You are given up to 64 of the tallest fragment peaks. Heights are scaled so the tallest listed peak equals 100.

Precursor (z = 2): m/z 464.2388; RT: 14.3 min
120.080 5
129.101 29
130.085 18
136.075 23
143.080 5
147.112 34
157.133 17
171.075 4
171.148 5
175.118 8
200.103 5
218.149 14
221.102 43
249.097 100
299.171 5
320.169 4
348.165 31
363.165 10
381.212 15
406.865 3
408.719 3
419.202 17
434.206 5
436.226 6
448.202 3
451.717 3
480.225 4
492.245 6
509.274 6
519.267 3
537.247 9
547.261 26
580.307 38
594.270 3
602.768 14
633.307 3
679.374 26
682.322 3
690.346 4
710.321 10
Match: [Gln->pyro-Glu]-QHVAQYAK - 99%
Intensity explained: 83% | Bonds covered: 7 of 7 | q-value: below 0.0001 | From protein: Cohesin subunit scc-3 (scc-3, Q19555) | Location: 869-876 | Organism: Caenorhabditis elegans | Residues the ladder does not order: none
Peak labels:
| m/z | ion |
|---|---|
| 147.112 | y1 +K |
| 218.149 | y2 +A |
| 381.212 | y3 +Y |
| 509.274 | y4 +Q |
| 580.307 | y5 +A |
| 679.374 | y6 +V |
| 408.719 | y7^2 +H |
| 249.097 | b2 +[Gln->pyro-Glu]-QH |
| 348.165 | b3 +V |
| 419.202 | b4 +A |
| 547.261 | b5 +Q |
| 710.321 | b6 +Y |
| 129.101 | y1-H2O |
| 130.085 | y1-NH3 |
| 492.245 | y4-NH3 |
| 221.102 | a2 |
| 320.169 | a3 |
| 519.267 | a5 |
| 200.103 | internal AQ |
| 299.171 | internal VAQ |
| 363.165 | internal AQY |
| 436.226 | internal HVAQ |
| 136.075 | imm Y |

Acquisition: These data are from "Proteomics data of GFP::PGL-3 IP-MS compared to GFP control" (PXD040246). Species sampled: Caenorhabditis elegans. Conditions of this sample: material: embryos; treatment: heat stress (26 °C); extract: GFP-Trap immunoprecipitation. The digestion used trypsin. Recorded with HCD fragmentation (instrument: Orbitrap Exploris 480).